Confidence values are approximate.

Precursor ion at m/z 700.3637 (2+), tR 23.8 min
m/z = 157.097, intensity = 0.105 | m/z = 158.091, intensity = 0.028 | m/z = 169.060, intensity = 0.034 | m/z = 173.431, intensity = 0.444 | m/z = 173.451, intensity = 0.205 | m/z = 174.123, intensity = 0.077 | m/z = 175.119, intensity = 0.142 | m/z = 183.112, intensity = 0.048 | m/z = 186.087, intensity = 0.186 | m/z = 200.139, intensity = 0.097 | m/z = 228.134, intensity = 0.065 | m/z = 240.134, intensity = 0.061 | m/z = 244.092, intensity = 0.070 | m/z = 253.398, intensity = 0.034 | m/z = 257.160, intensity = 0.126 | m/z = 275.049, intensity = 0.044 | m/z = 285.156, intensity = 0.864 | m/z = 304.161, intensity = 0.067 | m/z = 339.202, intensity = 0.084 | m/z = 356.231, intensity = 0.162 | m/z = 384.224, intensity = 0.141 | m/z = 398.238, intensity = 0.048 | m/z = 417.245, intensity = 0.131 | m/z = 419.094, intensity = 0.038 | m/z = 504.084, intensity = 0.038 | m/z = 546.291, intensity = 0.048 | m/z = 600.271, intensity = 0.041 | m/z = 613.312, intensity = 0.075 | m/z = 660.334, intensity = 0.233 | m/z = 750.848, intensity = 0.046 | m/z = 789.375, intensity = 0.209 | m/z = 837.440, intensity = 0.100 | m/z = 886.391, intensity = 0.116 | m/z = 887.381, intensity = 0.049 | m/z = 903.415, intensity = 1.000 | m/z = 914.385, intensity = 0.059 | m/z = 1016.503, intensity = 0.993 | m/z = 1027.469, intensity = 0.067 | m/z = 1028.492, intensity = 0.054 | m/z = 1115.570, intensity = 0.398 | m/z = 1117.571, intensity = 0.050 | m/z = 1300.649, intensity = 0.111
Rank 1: VGQVINENEIER [99%]
Modifications: none
Elemental formula: C58H98N18O22
Monoisotopic mass: 1398.7103 Da
Cleavages seen: 11 of 11
Protein: Transcription antiterminator, PTS operon regulator, bglG2 (bglG2, Q184V4)
Location: 34-45
Measured neutral mass: 1398.713 Da
Order not shown by the fragments: none
Peak assignments:
* 157.10 = b2
* 158.09 = y1-NH3
* 175.12 = y1
* 186.09 = int GQ
* 200.14 = int QV-CO
* 228.13 = int QV
* 244.09 = int NE
* 257.16 = a3
* 285.16 = b3
* 304.16 = y2
* 356.23 = a4
* 384.22 = b4
* 398.24 = int GQVI
* 417.25 = y3
* 546.29 = y4
* 613.31 = y10-H2O^2
* 660.33 = y5
* 789.38 = y6
* 886.39 = y7-NH3
* 903.42 = y7
* 1016.50 = y8
* 1115.57 = y9
* 1300.65 = y11

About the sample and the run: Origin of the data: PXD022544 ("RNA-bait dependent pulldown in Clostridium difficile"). Organism of origin: Clostridioides difficile 630. Bait RNAs coupled to adaptor-biotin streptavidin Dynabeads M-270; lysate applied, washed, eluted with LDS sample buffer; LC-MS/MS on Orbitrap Fusion. The proteins underwent trypsin digestion. The peptide ions were fragmented by HCD; the mass spectrometer was Orbitrap Fusion.